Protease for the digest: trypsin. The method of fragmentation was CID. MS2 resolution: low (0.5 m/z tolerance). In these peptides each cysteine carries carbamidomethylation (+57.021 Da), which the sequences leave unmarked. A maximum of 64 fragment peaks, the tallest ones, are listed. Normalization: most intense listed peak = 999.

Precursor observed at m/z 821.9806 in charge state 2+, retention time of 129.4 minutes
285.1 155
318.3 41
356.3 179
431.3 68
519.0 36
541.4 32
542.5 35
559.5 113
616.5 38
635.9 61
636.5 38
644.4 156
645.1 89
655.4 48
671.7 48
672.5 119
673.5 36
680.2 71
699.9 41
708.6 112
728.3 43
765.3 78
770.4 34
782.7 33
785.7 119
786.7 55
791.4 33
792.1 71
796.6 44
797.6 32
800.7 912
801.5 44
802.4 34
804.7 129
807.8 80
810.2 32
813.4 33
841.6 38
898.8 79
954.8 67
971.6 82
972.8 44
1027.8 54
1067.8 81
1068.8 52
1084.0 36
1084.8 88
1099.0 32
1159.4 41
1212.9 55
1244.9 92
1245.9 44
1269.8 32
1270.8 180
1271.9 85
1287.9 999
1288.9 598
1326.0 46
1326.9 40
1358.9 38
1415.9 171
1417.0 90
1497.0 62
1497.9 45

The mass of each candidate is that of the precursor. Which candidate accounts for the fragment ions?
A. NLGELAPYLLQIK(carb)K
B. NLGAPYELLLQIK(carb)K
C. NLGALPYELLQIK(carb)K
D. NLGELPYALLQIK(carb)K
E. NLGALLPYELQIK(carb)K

Answer: B
How many b and y ions does each candidate match? 16 for A, 22 for B, 19 for C, 16 for D and 19 for E.

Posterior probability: 0.90
Assignments:
b3+: 285.1
y2+: 318.3
b4+: 356.3
y3+: 431.3
y4-H2O+: 541.4
y4-NH3+: 542.5
y4+: 559.5
b6+: 616.5
y10++: 644.4
y5+: 672.5
y5+ M+1: 673.5
y11++: 680.2
y12++: 708.6
y6+: 785.7
y6+ M+1: 786.7
b8-NH3+: 841.6
y7+: 898.8
b9+: 971.6
b9+ M+1: 972.8
y8+: 1027.8
b10-NH3+: 1067.8
b10-NH3+ M+1: 1068.8
b10+: 1084.8
b11+: 1212.9
y10-H2O+: 1269.8
y10-NH3+: 1270.8
y10-NH3+ M+1: 1271.9
y10+: 1287.9
y10+ M+1: 1288.9
b12+: 1326.0
b12+ M+1: 1326.9
y11+: 1358.9
y12+: 1415.9
y12+ M+1: 1417.0
b13+: 1497.0
b13+ M+1: 1497.9